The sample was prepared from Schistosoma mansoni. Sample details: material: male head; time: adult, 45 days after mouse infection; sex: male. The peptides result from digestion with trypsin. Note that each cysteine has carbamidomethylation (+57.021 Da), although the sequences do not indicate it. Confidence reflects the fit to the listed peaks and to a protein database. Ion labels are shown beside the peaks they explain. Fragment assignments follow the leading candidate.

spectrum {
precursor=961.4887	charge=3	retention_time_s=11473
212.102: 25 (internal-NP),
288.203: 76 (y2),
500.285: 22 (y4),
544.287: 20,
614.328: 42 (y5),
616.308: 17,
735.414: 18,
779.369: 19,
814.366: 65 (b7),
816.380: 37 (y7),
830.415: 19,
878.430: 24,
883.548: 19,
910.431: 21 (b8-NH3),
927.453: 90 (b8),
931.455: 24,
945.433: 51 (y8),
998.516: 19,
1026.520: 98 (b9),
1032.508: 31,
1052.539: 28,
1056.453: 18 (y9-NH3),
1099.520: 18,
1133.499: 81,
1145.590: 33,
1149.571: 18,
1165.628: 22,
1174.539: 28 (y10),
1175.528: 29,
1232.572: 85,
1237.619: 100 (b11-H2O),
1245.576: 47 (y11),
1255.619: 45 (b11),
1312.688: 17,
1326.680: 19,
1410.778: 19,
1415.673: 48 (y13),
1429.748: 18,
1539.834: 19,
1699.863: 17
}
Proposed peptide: RPSDTQELVQTVLGLATQESDNPDLR
How sure: 0.90
Calculated mass: 2881.4417 Da
Share of listed intensity explained: 56%
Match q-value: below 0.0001
Measured neutral mass: 2881.444 Da
Order not fixed by the main ion series: R1-E7, Q10-T11, V12-L13, G14-L15, T17-Q18, S20-D21, P23-D24, L25-R26